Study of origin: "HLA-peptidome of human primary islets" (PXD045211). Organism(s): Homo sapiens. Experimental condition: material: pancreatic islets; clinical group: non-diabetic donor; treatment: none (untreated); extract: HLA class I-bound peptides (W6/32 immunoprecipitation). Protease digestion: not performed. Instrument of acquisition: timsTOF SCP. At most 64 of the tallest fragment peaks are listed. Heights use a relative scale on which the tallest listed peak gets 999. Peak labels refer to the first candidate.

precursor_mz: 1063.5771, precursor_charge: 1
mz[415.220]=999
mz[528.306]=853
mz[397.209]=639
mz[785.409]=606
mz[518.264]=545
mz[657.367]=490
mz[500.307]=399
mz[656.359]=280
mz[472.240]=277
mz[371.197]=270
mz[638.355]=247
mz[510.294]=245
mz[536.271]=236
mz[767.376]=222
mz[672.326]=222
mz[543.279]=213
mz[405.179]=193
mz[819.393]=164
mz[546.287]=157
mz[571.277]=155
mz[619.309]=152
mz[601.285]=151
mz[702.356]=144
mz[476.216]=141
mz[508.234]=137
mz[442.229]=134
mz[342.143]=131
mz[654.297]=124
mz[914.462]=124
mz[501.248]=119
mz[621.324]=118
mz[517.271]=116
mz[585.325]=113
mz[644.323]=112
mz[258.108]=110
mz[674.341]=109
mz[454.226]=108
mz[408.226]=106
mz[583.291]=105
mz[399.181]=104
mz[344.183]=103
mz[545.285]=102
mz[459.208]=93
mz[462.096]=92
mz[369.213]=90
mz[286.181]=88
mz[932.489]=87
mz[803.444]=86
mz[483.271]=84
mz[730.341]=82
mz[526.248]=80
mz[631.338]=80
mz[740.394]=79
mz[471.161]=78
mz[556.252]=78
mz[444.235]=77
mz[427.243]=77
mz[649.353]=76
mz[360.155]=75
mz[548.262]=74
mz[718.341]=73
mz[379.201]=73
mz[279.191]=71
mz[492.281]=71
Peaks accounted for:
y3 +EFI 408.23
y4 +Q 536.27
y5 +I 649.35
b3 +ALT 286.18
b4 +E 415.22
b5 +I 528.31
b6 +Q 656.36
b7 +E 785.41
b8 +F 932.49
y4-H2O 518.26
y5-H2O 631.34
b4-H2O 397.21
b5-H2O 510.29
b6-H2O 638.36
b7-H2O 767.38
b8-H2O 914.46
a5 500.31
QE internal 258.11
LTE internal 344.18
EIQ internal 371.20
QEF internal 405.18
TEIQ internal 472.24
Hits:
#1 ALTEIQEFI (0.99)
Modified residues: none | Calculated monoisotopic mass: 1062.5597 Da | Mass error: +9.5 ppm | Intensity explained: 57% | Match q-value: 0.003 | Source protein: DNA-dependent protein kinase catalytic subunit (PRKDC, P78527) | Protein's organism: Homo sapiens | Observed mass: 1062.570 Da | Order not shown by the fragments: A1-T3